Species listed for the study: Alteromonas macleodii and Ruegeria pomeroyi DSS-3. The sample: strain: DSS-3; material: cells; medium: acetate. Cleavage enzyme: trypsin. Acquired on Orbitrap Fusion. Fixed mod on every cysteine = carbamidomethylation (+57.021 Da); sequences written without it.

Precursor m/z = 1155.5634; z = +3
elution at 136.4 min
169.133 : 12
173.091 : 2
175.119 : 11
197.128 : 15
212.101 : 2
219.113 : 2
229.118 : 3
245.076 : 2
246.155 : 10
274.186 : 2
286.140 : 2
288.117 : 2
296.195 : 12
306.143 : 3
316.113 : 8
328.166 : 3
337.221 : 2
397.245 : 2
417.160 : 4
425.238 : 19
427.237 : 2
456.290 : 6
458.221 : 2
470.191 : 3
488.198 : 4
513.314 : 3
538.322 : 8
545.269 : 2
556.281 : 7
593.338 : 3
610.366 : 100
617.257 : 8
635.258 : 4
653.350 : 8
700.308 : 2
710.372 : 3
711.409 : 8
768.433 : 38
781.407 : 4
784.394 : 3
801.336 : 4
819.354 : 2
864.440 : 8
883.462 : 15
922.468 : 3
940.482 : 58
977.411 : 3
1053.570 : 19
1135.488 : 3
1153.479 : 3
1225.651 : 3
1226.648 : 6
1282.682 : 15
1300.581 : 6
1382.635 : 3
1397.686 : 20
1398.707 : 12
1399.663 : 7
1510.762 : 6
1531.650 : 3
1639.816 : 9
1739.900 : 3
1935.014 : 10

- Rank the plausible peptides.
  {"TADEAFTTSASAFVMPVVEIDGATLGDGTPGPIAR": "very strong"}

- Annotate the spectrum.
  175.119 y1
246.155 y2
456.290 y4
513.314 y5
610.366 y6
711.409 y7
768.433 y8
883.462 y9
940.482 y10
1053.570 y11
1225.651 y13
1282.682 y14
1397.686 y15
1510.762 y16
1639.816 y17
1935.014 y20
173.091 b2
288.117 b3
417.160 b4
488.198 b5
635.258 b6
1153.479 b12
1300.581 b13
1399.663 b14
593.338 y6-NH3
922.468 y10-H2O
1226.648 y25-H2O^2
470.191 b5-H2O
617.257 b6-H2O
819.354 b8-H2O
977.411 b10-H2O
1135.488 b12-H2O
169.133 int. PV-CO
197.128 int. PV
219.113 int. AF
229.118 int. VE
245.076 int. DE
286.140 int. IDG
296.195 int. PVV
306.143 int. SAF
316.113 int. ADE
328.166 int. VMP
425.238 int. PVVE
427.237 int. VMPV
538.322 int. PVVEI
653.350 int. PVVEID